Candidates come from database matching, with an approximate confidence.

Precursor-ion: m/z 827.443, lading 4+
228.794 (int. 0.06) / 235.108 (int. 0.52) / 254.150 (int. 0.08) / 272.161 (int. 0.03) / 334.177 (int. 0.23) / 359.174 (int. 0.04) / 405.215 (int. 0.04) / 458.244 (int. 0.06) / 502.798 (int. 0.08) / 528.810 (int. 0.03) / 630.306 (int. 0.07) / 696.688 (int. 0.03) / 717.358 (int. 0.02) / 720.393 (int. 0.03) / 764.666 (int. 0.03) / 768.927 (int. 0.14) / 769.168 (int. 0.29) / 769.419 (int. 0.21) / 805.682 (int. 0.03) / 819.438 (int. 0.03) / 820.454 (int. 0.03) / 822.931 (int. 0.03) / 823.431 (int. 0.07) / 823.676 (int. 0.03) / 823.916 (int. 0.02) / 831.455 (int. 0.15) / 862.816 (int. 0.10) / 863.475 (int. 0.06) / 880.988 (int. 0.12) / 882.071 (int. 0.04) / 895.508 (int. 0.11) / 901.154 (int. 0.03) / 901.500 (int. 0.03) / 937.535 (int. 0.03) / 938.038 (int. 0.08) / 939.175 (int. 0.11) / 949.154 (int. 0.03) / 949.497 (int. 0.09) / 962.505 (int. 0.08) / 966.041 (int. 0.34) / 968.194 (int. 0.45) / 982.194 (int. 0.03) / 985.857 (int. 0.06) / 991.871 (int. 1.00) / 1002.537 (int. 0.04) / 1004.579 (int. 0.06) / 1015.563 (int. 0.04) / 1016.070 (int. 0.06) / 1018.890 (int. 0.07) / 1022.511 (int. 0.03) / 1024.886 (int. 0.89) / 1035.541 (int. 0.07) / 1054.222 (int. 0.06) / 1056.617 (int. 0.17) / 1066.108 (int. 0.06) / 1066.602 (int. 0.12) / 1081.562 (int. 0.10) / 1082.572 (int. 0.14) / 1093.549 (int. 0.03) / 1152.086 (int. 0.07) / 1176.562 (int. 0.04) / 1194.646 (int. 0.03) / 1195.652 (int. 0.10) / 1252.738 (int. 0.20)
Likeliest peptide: SFVASNDERVATVGLVTSTRPDGERVLFVGK, probability 90%
Formula: C144H236N42O47
Monoisotopic mass: 3305.7368 Da
Intensity explained: 65%
Backbone bonds with an ion: 15 of 30
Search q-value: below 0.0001
Observed mass: 3305.743 Da
Peak assignments: {"235.108": "b2", "254.150": "int(VAT-H2O)", "272.161": "int(VAT)", "334.177": "b3", "405.215": "b4", "502.798": "y9^2", "630.306": "b12-H2O^2", "717.358": "b14^2", "805.682": "y30^4", "822.931": "parent-H2O^4", "823.431": "b16^2", "831.455": "y15^2", "862.816": "y24^3", "880.988": "y16^2", "901.154": "y25^3", "937.535": "y17^2", "939.175": "y26^3", "966.041": "y18^2", "968.194": "y27^3", "991.871": "y28^3", "1004.579": "y9", "1015.563": "y19^2", "1016.070": "y19^2 isotope", "1024.886": "y29^3", "1054.222": "b30^3", "1066.108": "y20^2", "1066.602": "y20^2 isotope", "1152.086": "b22^2", "1176.562": "b11"}

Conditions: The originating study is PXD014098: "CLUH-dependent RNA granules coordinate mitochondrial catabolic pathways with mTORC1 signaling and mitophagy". The sample under study is from Mus musculus. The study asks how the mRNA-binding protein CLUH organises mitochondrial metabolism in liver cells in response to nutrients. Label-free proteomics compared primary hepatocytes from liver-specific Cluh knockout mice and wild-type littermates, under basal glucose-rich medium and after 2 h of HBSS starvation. The sample: material: primary hepatocytes; genotype: liver-specific Cluh knockout. Digestion of the proteins employed trypsin. The spectra come from Q Exactive, and fragmentation was by HCD.